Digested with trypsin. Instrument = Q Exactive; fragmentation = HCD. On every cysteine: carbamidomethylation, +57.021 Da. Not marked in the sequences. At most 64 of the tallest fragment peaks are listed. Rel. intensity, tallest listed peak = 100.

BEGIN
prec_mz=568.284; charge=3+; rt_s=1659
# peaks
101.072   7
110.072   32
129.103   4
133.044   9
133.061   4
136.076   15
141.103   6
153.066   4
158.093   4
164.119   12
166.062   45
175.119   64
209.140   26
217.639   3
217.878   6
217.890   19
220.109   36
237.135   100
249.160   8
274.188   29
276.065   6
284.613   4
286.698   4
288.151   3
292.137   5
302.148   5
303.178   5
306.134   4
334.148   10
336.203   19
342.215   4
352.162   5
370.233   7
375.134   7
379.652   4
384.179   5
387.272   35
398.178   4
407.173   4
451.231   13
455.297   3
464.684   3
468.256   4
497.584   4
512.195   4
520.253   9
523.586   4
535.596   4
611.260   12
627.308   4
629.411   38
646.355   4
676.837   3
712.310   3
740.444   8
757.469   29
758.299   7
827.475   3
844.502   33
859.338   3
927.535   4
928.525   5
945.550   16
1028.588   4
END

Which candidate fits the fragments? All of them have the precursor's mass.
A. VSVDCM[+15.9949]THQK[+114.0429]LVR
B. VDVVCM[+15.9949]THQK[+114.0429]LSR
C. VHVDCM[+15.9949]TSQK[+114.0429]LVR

C, peptide VHVDCM[+15.9949]TSQK[+114.0429]LVR.

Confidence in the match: very high, 99%
Assigned peaks: [(101.07, "immonium Q"), (110.07, "immonium H"), (133.04, "immonium C(cam)"), (158.09, "y1-NH3"), (175.12, "y1"), (209.14, "a2"), (237.14, "b2"), (274.19, "y2"), (276.07, "int. DC"), (306.13, "b5 2+"), (336.20, "b3"), (352.16, "int. HVD"), (375.13, "int. VDC"), (379.65, "b6 2+"), (387.27, "y3"), (451.23, "b4"), (455.30, "int. K[+114.0429]LV"), (464.68, "b8-H2O 2+"), (512.20, "int. HVDC"), (611.26, "b5"), (629.41, "y4"), (740.44, "y5-NH3"), (757.47, "y5"), (758.30, "b6"), (827.48, "y6-NH3"), (844.50, "y6"), (859.34, "b7"), (927.54, "y7-H2O"), (928.53, "y7-NH3"), (945.55, "y7"), (1028.59, "y8-CH4SO")]